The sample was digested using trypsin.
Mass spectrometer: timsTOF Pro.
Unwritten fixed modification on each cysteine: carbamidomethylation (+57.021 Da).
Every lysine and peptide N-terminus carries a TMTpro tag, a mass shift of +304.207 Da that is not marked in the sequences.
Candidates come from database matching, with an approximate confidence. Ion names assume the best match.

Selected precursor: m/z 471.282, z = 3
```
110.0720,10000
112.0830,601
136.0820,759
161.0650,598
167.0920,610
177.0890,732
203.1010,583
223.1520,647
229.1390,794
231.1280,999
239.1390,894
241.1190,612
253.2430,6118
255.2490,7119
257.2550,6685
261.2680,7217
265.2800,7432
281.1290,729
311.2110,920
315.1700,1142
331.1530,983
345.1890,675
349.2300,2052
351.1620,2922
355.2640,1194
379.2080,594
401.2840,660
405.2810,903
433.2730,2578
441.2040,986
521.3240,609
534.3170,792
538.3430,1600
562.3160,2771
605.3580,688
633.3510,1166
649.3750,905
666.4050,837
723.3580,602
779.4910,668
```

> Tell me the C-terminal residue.
Arginine [R].

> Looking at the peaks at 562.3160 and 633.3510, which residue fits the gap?
The match is alanine (A): gap 71.0350, residue mass 71.0371.

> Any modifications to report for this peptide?
No reportable modification.

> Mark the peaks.
401.28 is y3, 538.34 is y4, 666.41 is y5, 779.49 is y6, 433.27 is b1, 562.32 is b2, 633.35 is b3, 521.32 is y4-NH3, 649.38 is y5-NH3, 405.28 is a1, 534.32 is a2, 605.36 is a3, 379.21 is int LQH, 110.07 is H immonium

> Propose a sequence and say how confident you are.
QEALQHLIR (near certain)

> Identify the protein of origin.
Chromodomain-helicase-DNA-binding protein 1 (H671_2g6803, A0A061IDL6), residues 775 to 783 (not unique: other genes encoding it, 1).

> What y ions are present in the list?
y3, y4, y5 and y6.